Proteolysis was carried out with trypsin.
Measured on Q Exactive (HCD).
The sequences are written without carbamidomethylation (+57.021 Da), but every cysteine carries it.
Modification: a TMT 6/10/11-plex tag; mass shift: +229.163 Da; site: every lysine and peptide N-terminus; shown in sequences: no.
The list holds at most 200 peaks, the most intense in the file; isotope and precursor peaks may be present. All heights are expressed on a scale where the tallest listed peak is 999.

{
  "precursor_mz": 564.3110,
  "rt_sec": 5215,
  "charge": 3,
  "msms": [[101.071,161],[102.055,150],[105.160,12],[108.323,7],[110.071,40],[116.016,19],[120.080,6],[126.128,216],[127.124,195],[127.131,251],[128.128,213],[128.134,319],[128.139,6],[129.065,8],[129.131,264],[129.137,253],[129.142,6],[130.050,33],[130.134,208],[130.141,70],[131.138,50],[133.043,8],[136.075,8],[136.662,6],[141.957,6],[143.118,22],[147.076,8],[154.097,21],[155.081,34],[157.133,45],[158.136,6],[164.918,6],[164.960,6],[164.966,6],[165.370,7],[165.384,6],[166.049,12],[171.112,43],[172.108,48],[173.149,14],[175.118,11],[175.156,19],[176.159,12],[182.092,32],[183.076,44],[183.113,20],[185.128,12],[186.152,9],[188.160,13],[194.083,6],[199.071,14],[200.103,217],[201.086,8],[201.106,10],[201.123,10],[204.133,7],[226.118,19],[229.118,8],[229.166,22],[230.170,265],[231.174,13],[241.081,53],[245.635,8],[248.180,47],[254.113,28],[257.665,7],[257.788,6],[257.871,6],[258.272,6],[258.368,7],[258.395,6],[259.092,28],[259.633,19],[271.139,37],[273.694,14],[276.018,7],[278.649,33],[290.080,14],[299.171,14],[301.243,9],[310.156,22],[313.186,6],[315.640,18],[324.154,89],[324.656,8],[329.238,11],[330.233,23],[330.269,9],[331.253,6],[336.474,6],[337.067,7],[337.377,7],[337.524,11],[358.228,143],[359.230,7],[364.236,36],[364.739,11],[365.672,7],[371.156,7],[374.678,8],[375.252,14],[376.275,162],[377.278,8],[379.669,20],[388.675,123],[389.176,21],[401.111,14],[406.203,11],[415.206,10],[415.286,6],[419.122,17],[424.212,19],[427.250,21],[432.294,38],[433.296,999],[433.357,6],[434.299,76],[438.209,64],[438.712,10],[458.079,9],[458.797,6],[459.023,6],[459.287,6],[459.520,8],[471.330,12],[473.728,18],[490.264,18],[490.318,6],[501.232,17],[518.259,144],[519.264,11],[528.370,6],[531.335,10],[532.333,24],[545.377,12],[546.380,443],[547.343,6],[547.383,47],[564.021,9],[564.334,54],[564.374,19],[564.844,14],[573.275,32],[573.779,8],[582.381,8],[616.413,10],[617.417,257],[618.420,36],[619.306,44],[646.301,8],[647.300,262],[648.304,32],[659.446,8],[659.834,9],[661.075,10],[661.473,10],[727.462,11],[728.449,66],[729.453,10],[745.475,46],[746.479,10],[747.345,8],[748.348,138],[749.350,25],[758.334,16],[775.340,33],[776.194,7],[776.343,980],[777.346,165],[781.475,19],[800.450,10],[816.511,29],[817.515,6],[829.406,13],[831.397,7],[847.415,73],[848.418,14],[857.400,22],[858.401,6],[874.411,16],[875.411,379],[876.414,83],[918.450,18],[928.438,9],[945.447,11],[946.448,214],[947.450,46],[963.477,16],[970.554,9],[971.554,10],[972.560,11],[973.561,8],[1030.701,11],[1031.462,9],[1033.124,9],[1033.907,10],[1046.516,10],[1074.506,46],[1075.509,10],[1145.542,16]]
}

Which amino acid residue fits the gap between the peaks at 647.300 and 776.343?
Between the peaks lies a gap of 129.043, matching glutamate (E), for which the residue mass is 129.043.

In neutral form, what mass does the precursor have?
Evaluating 3 × (m/z − 1.00728) gives 1689.911 Da.

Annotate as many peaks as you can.
imm Q 101.071; imm E 102.055; reporter ion 126.128; reporter ion 127.124; reporter ion 127.131; reporter ion 128.128; reporter ion 128.134; reporter ion 128.139; reporter ion 129.131; reporter ion 129.137; reporter ion 129.142; reporter ion 130.134; reporter ion 130.141; reporter ion 131.138; imm C(cam) 133.043; VA-CO internal 143.118; AL-CO internal 157.133; AL-CO internal+i 158.136; VA internal 171.112; AQ-CO internal 172.108; AL internal 185.128; AQ internal 200.103; AQ internal+i 201.106; EV-CO internal 201.123; EV internal 229.118; tag ion 230.170; tag ion+i 231.174; EE-H2O internal 241.081; EE internal 259.092; AQA internal 271.139; y3²⁺ 273.694; CE internal 290.080; VAQ internal 299.171; QAL internal 313.186; a1 330.233; b1 358.228; b1+i 359.230; y1 376.275; y1+i 377.278; CEE-H2O internal 401.111; y2-H2O 415.286; CEE internal 419.122; y2 433.296; y2+i 434.299; a2 490.264; b2-NH3 501.232; b2 518.259; b2+i 519.264; y3-H2O 528.370; y3 546.380; y3+i 547.383; y4 617.417; y4+i 618.420; a3 619.306; b3 647.300; b3+i 648.304; y5-NH3 728.449; y5-NH3+i 729.453; y5 745.475; y5+i 746.479; a4 748.348; a4+i 749.350; b4-H2O 758.334; b4 776.343; b4+i 777.346; y6 816.511; y6+i 817.515; a5 847.415; a5+i 848.418; b5-H2O 857.400; b5-H2O+i 858.401; b5 875.411; b5+i 876.414; a6 918.450; b6-H2O 928.438; b6 946.448; b6+i 947.450; a7 1046.516; b7 1074.506; b7+i 1075.509; b8 1145.542

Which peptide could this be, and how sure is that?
{"QCEEVAQALGK": "99%"}

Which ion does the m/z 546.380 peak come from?
m/z 546.380 corresponds to y3, i.e. the last 3 residues (LGK), charge 1+.